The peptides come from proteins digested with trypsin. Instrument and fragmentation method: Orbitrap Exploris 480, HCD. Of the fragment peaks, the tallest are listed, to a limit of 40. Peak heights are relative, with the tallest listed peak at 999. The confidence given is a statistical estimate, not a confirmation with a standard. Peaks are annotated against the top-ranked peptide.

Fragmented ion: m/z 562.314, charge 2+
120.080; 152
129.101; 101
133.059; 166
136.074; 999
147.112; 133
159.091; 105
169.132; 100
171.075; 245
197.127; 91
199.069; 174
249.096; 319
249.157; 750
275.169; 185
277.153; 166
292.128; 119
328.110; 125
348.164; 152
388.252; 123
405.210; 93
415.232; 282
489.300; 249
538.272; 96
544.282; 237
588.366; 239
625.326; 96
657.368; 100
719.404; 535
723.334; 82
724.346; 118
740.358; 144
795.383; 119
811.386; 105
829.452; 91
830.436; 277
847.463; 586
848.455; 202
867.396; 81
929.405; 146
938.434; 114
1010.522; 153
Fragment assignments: 129.101 is y1-H2O | 136.074 is immonium Y | 147.112 is y1 | 249.157 is a2 | 275.169 is y3 | 277.153 is b2 | 292.128 is YQ internal | 388.252 is y4 | 405.210 is b3 | 415.232 is y8-H2O^2 | 489.300 is y5 | 588.366 is y6 | 719.404 is y7 | 829.452 is y8-H2O | 830.436 is y8-NH3 | 847.463 is y8 | 1010.522 is y9
Possible sequences:
- LYQMVTLGAK (0.99)
Modified residues: none
Formula: C51H86N12O14S
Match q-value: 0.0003
Measured neutral mass: 1122.613 Da